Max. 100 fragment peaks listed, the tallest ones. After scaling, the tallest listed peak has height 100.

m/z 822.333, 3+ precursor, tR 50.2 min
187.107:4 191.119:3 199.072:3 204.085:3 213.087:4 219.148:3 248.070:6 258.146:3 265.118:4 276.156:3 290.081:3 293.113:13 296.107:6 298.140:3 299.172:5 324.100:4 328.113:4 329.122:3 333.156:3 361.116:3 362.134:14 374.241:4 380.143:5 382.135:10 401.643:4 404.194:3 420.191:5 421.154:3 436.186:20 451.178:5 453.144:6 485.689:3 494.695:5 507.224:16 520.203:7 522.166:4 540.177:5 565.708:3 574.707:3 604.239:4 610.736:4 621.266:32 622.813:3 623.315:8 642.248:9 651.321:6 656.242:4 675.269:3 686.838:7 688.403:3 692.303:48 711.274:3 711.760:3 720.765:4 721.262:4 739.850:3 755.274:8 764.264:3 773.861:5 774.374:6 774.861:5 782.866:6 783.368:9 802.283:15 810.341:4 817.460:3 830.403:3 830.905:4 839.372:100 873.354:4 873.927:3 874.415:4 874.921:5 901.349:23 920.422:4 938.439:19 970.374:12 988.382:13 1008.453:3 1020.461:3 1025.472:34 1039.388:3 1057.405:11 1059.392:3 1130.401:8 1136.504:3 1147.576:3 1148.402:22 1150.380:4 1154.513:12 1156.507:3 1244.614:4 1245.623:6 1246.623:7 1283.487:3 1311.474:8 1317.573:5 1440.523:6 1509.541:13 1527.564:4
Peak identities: 187.107: int(VS), 248.070: int(SC[Carbamidomethyl]), 258.146: y2-18, 265.118: int(YE-28), 276.156: y2, 290.081: int(C[Carbamidomethyl]E), 293.113: int(YE), 296.107: int(YC[Carbamidomethyl]-28), 324.100: int(YC[Carbamidomethyl]), 333.156: int(FAN), 361.116: int(AC[Carbamidomethyl]E), 362.134: int(YES-18), 380.143: int(YES), 382.135: b3, 401.643: b6^2, 404.194: int(FANA), 420.191: y7^2, 421.154: int(PYC[Carbamidomethyl]), 436.186: y3, 451.178: b7^2, 453.144: int(C[Carbamidomethyl]YE), 485.689: b8-18^2, 494.695: b8^2, 507.224: y4, 540.177: int(SC[Carbamidomethyl]YE), 565.708: b9-18^2, 574.707: b9^2, 604.239: y5-17, 621.266: y5, 642.248: b5, 656.242: b10^2, 675.269: y6-17, 692.303: y6, 711.760: b11-18^2, 720.765: b11^2, 721.262: b11^2 M+1, 755.274: b12-18^2, 802.283: b6, 839.372: y7, 873.354: a7, 901.349: b7, 920.422: y8-18, 938.439: y8, 970.374: b8-18, 988.382: b8, 1008.453: y9-17, 1025.472: y9, 1130.401: b9-18, 1136.504: y10-18, 1148.402: b9, 1154.513: y10, 1283.487: a10, 1311.474: b10, 1317.573: y11, 1440.523: b11, 1509.541: b12-18, 1527.564: b12
Potential peptides: {"DEHPYC[Carbamidomethyl]VSC[Carbamidomethyl]YESVFANAC[Carbamidomethyl]EK": "very high"}
Calculated mass: 2463.9770 Da
Share of listed intensity explained: 76%
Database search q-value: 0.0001
Protein: Four and a half LIM domains protein 2 (PSYICH_LOCUS9701, A0A9P0GF47)
Taxon: Psylliodes chrysocephalus
Measured neutral mass: 2463.977 Da

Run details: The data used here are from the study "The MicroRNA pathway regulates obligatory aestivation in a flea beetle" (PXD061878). Taxonomy: Psylliodes chrysocephalus. Proteolysis was carried out with trypsin. Instrument = Q Exactive; fragmentation = HCD.